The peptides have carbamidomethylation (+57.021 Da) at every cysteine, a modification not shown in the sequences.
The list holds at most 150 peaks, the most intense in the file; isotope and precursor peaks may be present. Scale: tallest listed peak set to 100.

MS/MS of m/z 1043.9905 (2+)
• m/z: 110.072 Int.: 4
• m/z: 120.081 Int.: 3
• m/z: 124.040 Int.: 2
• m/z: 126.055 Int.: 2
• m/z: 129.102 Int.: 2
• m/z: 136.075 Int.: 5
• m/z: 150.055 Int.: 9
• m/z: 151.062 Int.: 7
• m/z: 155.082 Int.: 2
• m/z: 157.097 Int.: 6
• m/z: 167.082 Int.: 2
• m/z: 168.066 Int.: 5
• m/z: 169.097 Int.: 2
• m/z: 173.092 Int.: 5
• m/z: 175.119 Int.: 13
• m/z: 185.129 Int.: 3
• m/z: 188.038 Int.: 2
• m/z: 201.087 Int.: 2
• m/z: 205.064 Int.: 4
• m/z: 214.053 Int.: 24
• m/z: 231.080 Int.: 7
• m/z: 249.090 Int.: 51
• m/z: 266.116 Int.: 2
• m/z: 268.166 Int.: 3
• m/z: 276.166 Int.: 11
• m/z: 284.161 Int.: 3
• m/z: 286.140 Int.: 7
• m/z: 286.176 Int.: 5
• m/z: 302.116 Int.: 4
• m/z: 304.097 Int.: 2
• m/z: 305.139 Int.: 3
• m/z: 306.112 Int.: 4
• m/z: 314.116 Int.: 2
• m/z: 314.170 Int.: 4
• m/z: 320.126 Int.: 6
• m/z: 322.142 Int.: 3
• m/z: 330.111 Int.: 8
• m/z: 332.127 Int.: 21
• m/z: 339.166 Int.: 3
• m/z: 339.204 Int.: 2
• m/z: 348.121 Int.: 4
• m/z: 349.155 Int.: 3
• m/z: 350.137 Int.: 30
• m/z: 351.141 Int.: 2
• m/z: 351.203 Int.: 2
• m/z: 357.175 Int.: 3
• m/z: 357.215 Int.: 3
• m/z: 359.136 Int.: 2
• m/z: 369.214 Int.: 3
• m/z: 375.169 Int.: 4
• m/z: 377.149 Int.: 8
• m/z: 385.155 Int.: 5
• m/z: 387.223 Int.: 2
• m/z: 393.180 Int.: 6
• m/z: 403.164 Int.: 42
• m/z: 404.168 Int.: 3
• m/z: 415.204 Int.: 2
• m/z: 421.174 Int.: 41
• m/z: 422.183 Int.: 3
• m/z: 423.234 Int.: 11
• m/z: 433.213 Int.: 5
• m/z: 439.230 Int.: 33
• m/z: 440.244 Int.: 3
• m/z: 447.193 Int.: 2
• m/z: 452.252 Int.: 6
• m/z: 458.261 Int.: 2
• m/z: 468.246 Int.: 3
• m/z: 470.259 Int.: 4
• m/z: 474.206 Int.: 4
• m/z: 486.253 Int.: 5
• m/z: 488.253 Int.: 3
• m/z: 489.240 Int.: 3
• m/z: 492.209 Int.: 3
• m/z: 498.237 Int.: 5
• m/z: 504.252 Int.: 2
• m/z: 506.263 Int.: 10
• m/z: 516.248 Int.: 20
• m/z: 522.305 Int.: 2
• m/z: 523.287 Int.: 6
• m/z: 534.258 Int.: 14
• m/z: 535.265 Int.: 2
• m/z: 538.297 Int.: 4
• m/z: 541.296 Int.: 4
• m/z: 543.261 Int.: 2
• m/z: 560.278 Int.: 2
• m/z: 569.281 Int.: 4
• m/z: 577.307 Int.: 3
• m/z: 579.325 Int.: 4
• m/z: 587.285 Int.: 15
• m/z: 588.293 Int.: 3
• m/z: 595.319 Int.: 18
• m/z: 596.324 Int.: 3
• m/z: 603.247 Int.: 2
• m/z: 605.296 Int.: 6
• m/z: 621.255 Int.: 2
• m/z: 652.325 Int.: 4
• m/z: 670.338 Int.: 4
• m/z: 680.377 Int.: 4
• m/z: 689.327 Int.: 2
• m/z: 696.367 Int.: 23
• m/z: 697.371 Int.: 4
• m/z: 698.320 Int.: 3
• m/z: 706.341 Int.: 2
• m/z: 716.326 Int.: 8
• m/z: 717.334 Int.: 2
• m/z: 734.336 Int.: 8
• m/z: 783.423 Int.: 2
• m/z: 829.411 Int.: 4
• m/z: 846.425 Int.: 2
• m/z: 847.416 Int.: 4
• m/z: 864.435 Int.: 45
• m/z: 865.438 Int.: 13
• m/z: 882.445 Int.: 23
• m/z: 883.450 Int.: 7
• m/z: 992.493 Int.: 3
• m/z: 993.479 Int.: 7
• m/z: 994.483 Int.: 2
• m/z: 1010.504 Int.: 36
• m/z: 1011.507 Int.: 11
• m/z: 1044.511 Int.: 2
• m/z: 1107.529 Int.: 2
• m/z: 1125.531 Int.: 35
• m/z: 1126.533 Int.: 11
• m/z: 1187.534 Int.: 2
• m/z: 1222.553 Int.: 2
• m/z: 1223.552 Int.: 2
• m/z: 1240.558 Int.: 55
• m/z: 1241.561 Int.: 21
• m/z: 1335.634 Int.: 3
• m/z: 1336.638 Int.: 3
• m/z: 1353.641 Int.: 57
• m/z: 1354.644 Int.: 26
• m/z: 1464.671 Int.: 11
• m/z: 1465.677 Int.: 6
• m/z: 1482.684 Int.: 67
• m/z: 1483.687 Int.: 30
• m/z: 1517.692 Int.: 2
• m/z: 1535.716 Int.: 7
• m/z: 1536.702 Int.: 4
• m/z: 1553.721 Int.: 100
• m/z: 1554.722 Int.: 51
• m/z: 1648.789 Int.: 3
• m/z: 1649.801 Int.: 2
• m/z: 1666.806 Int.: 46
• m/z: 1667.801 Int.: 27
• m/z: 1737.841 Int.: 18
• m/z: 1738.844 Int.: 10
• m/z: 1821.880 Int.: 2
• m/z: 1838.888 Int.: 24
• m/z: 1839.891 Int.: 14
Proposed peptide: TM[+15.9949]TALAELDDQWTGVYTR, high, 99%
Formula: C90H139N23O32S; Calculated mass: 2085.9677 Da; Precursor mass error: -0.6 ppm; Share of listed intensity explained: 84%; Bonds covered: 16 of 17; Measured neutral mass: 2085.966 Da; Residues whose order the peaks leave open: T1-M2
Fragment assignments: {"1553.721": "y13", "1482.684": "y12", "1353.641": "y11", "1240.558": "y10", "249.090": "b2", "1554.722": "y13 M+1", "1666.806": "y14", "864.435": "y7-H2O", "403.164": "b4-H2O", "421.174": "b4", "1010.504": "y8", "1125.531": "y9", "439.230": "y3", "350.137": "b3", "1483.687": "y12 M+1", "1667.801": "y14 M+1", "1354.644": "y11 M+1", "1838.888": "y16", "696.367": "y6", "882.445": "y7", "332.127": "b3-H2O", "1241.561": "y10 M+1", "516.248": "b5-H2O", "1737.841": "y15", "595.319": "y5", "587.285": "b6-H2O", "534.258": "b5", "1839.891": "y16 M+1", "865.438": "y7-H2O M+1", "175.119": "y1", "1464.671": "y12-H2O", "276.166": "y2", "1126.533": "y9 M+1", "1011.507": "y8 M+1", "1738.844": "y15 M+1", "506.263": "a5", "716.326": "b7-H2O", "734.336": "b7", "883.450": "y7 M+1", "231.080": "b2-H2O", "286.140": "b3-CH4SO", "1535.716": "y13-H2O", "605.296": "b6", "320.126": "int. M[+15.9949]TA", "157.097": "int. GV", "393.180": "a4", "1465.677": "y12-H2O M+1", "433.213": "int. M[+15.9949]TAL", "286.176": "int. TAL", "173.092": "int. TA", "136.075": "immonium Y", "314.170": "int. LAE", "829.411": "b8-H2O", "302.116": "int. M[+15.9949]TA-H2O", "847.416": "b8", "670.338": "b7-CH4SO", "697.371": "y6 M+1", "538.297": "y4", "541.296": "b6-CH4SO", "470.259": "b5-CH4SO", "268.166": "int. TAL-H2O", "596.324": "y5 M+1", "992.493": "y8-H2O", "357.215": "int. TALA", "185.129": "int. AL", "404.168": "b4-H2O M+1", "322.142": "a3", "588.293": "b6-H2O M+1", "1335.634": "y11-H2O", "357.175": "b4-CH4SO", "1336.638": "y11-H2O M+1", "577.307": "y5-H2O", "1648.789": "y14-H2O", "1223.552": "y10-H2O M+1", "1222.553": "y10-H2O", "129.102": "int. GV-CO", "717.334": "b7-H2O M+1", "1649.801": "y14-H2O M+1", "351.141": "b3 M+1", "201.087": "int. AE", "1187.534": "b11-H2O", "1107.529": "y9-H2O", "535.265": "b5 M+1", "706.341": "a7", "783.423": "b8-CH4SO", "155.082": "int. TA-H2O"}

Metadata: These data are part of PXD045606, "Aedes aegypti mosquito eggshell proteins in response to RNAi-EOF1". Source species: Aedes aegypti aegypti. Sample conditions: material: eggshell from mature ovarian follicles; extract: 6 M guanidine hydrochloride extraction, gel band; time: 4 days after blood meal. The proteins had been digested by trypsin. Tandem mass spectra were obtained on Q Exactive Plus.